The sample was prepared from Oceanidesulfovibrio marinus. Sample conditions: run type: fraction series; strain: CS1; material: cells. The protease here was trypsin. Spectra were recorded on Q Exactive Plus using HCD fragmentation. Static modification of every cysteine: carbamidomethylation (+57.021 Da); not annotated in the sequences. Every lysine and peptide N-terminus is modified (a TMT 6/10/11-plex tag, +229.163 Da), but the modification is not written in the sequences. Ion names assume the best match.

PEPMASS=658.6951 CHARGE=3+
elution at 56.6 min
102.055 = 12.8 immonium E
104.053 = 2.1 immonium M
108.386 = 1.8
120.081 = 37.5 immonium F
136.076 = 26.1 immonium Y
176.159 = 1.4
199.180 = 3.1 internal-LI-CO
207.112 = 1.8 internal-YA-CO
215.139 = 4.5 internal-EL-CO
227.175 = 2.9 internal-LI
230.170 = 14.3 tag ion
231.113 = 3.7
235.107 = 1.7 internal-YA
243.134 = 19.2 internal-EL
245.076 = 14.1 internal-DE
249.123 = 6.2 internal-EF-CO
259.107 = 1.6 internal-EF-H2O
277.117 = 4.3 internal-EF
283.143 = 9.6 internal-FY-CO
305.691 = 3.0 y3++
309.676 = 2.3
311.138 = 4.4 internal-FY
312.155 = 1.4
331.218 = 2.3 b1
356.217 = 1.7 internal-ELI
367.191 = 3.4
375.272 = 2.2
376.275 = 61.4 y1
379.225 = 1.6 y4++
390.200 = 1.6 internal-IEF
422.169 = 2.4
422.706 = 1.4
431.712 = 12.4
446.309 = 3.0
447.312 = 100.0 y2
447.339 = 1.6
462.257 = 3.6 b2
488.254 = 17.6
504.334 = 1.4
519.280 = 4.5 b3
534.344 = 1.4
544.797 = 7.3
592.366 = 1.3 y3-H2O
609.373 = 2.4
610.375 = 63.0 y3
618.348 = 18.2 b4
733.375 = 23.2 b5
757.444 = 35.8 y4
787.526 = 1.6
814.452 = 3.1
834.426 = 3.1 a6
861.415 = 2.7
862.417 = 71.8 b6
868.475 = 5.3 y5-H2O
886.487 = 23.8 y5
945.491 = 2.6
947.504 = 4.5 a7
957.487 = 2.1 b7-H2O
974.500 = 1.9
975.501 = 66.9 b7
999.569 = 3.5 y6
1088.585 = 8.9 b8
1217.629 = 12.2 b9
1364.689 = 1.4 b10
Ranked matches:
  TMGVDELIEFYAK | 0.99
Modifications: only the fixed ones | Theoretical neutral mass: 1973.0585 Da | Mass error: +2.5 ppm | Share of listed intensity explained: 90% | Backbone bonds with an ion: 12 of 12 | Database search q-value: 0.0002 | Protein match: Enolase (eno, A0A6P1ZJP1) | Observed mass: 1973.063 Da